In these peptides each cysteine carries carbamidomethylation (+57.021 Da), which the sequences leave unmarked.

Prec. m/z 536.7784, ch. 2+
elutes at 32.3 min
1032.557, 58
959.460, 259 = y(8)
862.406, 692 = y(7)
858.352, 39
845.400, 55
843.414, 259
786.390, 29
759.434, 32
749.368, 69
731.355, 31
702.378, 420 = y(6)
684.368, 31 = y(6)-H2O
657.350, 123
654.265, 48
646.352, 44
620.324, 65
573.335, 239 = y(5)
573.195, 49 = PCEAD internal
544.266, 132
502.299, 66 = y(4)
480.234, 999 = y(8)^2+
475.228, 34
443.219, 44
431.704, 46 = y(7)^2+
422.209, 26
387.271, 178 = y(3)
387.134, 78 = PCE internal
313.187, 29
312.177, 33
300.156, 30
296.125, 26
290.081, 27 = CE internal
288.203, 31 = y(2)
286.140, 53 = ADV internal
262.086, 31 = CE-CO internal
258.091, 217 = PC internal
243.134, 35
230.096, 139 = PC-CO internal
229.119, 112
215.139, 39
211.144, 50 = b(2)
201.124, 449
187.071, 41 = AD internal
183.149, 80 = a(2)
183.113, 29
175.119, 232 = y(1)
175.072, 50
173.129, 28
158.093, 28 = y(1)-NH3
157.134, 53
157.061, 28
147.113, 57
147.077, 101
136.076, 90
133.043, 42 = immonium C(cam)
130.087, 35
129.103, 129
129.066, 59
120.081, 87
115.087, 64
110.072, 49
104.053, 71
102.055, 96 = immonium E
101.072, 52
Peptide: IPCEADVIR
Confidence in the match: 99%
Lower-ranked matches: nothing close
Molecular formula: C45H77N13O15S
Precursor mass error: +3.7 ppm
Bonds covered: 8 of 8

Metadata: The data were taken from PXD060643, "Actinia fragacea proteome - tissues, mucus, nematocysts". This sample is of Actinia fragacea origin. Sample details: extract: SDT buffer protein extract, trypsin digest. The protease here was trypsin. Precursors were fragmented using HCD; instrument: Q Exactive HF.